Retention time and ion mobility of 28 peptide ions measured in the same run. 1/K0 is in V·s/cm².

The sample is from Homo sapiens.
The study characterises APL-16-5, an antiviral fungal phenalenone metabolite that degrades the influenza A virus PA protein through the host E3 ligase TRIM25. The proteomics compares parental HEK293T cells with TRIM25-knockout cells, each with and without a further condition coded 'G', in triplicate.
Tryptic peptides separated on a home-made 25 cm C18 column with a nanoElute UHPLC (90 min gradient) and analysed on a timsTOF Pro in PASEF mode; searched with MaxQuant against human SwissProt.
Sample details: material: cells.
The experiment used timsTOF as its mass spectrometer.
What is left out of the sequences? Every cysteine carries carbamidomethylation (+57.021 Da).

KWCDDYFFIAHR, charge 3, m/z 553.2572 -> 1/K0 0.826, RT 48.9 min
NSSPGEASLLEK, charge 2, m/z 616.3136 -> 1/K0 0.928, RT 24.0 min
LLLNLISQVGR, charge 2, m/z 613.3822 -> 1/K0 0.925, RT 72.5 min
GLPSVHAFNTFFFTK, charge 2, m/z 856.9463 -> 1/K0 1.152, RT 71.4 min
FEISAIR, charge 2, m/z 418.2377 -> 1/K0 0.787, RT 38.4 min
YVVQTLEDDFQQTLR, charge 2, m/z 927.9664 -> 1/K0 1.127, RT 72.2 min
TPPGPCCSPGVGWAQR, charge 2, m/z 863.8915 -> 1/K0 1.080, RT 33.1 min
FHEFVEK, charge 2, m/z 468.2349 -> 1/K0 0.837, RT 14.5 min
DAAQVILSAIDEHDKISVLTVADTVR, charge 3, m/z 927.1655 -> 1/K0 1.062, RT 83.3 min
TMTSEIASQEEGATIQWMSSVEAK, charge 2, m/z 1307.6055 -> 1/K0 1.338, RT 73.3 min
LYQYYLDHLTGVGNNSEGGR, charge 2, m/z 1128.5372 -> 1/K0 1.269, RT 51.3 min
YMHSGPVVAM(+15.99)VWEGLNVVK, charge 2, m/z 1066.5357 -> 1/K0 1.234, RT 66.8 min
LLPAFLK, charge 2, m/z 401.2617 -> 1/K0 0.795, RT 54.4 min
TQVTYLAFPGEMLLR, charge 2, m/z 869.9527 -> 1/K0 1.112, RT 82.0 min
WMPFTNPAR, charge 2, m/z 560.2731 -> 1/K0 0.852, RT 48.8 min
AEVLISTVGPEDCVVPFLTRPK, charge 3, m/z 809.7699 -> 1/K0 1.094, RT 73.7 min
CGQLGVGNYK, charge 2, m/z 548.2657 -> 1/K0 0.887, RT 18.4 min
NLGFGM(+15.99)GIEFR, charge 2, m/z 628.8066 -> 1/K0 0.961, RT 55.8 min
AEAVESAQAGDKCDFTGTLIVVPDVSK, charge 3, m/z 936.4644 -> 1/K0 1.182, RT 59.0 min
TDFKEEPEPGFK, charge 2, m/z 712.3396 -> 1/K0 0.995, RT 23.1 min
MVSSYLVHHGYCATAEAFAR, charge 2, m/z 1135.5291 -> 1/K0 1.310, RT 40.9 min
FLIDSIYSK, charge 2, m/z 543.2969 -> 1/K0 0.897, RT 55.5 min
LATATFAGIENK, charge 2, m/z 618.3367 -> 1/K0 0.952, RT 37.1 min
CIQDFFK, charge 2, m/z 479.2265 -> 1/K0 0.842, RT 47.4 min
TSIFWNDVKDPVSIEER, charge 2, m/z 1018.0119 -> 1/K0 1.198, RT 58.9 min
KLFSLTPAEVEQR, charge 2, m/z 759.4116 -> 1/K0 1.043, RT 42.6 min
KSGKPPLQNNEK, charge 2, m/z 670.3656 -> 1/K0 0.950, RT 6.3 min
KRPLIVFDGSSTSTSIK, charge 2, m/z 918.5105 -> 1/K0 1.151, RT 32.5 min